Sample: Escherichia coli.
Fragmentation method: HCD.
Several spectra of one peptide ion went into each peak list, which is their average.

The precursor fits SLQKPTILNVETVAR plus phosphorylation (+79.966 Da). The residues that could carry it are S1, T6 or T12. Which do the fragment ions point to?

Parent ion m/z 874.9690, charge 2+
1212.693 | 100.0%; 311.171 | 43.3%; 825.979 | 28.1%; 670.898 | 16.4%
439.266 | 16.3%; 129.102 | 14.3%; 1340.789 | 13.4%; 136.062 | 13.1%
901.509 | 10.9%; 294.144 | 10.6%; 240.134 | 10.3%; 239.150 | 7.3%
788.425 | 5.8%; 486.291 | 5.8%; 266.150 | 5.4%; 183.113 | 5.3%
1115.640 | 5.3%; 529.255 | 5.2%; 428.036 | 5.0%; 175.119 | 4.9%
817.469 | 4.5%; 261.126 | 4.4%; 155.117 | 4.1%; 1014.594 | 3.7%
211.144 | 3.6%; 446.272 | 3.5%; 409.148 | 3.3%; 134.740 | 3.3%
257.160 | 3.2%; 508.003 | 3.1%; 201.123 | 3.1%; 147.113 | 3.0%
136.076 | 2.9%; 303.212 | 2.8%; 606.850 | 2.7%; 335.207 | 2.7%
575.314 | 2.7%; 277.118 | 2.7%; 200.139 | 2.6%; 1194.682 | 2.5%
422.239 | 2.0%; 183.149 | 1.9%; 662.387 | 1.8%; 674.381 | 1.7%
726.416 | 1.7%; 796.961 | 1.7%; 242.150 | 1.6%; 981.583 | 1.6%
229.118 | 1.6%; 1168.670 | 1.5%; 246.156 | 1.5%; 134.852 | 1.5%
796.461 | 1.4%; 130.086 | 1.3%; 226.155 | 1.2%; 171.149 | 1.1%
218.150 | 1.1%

Site: S1. Peptide: S(ph)LQKPTILNVETVAR. Supporting ion data: y12^2+ at 670.898, y11 at 1212.693 and y12 at 1340.789. Fit: S1, not T6. Evidence: y12^2+ at 670.898, y11 at 1212.693 and y12 at 1340.789. Fits S1. Does not fit T12.

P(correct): 0.99
Fragment annotation:
- y11, 1212.693
- b3-98, 311.171
- p-98^2+, 825.979
- y12^2+, 670.898
- b4-98, 439.266
- y12, 1340.789
- y8, 901.509
- y7, 788.425
- b2-98, 183.113
- y10, 1115.640
- y1, 175.119
- y9, 1014.594
- y4, 446.272
- b3, 409.148
- internal-QK, 257.160
- internal-TV, 201.123
- y11^2+, 606.850
- y5, 575.314
- y11-18, 1194.682
- y12-17^2+, 662.387
- y6, 674.381
- y13-17^2+, 726.416
- internal-LQ, 242.150
- internal-VE, 229.118
- y2, 246.156
- internal-KP, 226.155